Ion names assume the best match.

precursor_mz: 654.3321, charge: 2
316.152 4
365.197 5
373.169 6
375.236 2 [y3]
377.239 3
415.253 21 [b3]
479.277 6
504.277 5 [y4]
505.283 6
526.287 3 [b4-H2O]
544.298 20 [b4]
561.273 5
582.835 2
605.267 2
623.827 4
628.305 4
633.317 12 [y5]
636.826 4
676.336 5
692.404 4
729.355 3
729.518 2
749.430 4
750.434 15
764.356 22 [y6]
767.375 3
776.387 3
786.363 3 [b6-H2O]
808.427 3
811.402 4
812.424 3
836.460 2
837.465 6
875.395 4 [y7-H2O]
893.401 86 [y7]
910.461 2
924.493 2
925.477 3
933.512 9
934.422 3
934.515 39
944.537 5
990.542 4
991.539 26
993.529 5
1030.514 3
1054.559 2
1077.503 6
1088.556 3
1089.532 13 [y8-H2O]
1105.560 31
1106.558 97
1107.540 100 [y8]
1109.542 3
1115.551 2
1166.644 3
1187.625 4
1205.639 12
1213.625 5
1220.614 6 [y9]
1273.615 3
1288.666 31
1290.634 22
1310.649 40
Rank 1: SLK[+86.0368]EMEESIR - good
PTMs: hydroxyisobutyrylation on K3 | Calculated monoisotopic mass: 1306.6439 Da | Share of listed intensity explained: 39% | Cleavages seen: 7 of 9 | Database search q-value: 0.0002 | From protein: Glucosidase 2 subunit beta (Prkcsh, O08795) | Protein positions: 376-385 | Species: Mus musculus | Order not fixed by the main ion series: S8-R10

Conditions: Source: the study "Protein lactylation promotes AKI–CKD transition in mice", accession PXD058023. Sample from Mus musculus. Sample details: material: kidney. The digestion used trypsin. Instrument | timsTOF Pro. The software merged each recognised isotope cluster into one peak at charge 1.